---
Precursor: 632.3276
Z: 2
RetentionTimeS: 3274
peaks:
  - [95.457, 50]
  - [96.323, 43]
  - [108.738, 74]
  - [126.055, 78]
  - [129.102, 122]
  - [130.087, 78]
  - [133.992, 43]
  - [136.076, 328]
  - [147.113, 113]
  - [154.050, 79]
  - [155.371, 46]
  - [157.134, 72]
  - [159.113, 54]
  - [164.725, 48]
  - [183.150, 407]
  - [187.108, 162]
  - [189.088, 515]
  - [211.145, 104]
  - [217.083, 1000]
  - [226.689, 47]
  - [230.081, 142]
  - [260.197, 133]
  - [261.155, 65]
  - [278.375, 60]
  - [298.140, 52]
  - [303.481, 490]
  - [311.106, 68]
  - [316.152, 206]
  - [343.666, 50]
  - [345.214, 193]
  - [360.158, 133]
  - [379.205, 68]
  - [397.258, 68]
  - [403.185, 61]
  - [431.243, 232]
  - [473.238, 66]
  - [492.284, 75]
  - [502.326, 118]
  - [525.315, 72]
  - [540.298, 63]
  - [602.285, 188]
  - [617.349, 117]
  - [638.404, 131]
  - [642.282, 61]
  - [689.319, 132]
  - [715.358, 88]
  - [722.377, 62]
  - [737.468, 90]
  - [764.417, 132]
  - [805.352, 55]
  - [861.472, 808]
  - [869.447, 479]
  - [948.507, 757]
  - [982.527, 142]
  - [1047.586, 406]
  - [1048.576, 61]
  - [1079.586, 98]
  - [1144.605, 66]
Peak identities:
147.113	y1+ +K
260.197	y2+ +L
502.326	y4+ +LE
617.349	y5+ +D
764.417	y6+ +F
861.472	y7+ +P
431.243	y7++
948.507	y8+ +S
1047.586	y9+ +V
217.083	b2+ +SE
316.152	b3+ +V
403.185	b4+ +S
129.102	y1-H2O+
130.087	y1-NH3+
298.140	b3-H2O+
189.088	a2+
159.113	int VS-CO
187.108	int VS
360.158	int PFD
473.238	int PFDL
602.285	int PFDLE
Candidate peptides:
1. SEVSPFDLELK (very high, 99%)
Mods: none
Chemical formula: C57H90N12O20
Intensity explained: 56%
From protein: Phosphoribosylformylglycinamidine synthase (Pfas, P35421)
Protein positions: 628-638
Residues the ladder does not order: S1-E2, L8-E9
Likely co-fragmented peptide: IAPIFETFPTK (2+, m/z 632.35): y3+ 345.214, y4+ 492.284, y6+ 722.377, y7+ 869.447, y8+ 982.527, y9+ 1079.586

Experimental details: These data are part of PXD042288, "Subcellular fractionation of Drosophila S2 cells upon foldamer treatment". The sample originates from Drosophila melanogaster. The study examines how synthetic foldamers that mimic double-stranded DNA affect the chromatin-bound proteome, with a focus on interference with the origin recognition complex. Drosophila cells were grown with 10 µM foldamer or without foldamer for 48 h, then separated into subcellular fractions for proteomic comparison. Recorded for this sample: material: cultured cells; medium: Schneider's Drosophila medium; time: 48 h. Proteins were subjected to digestion with trypsin. Fragment spectra were generated by HCD and measured on Q Exactive HF.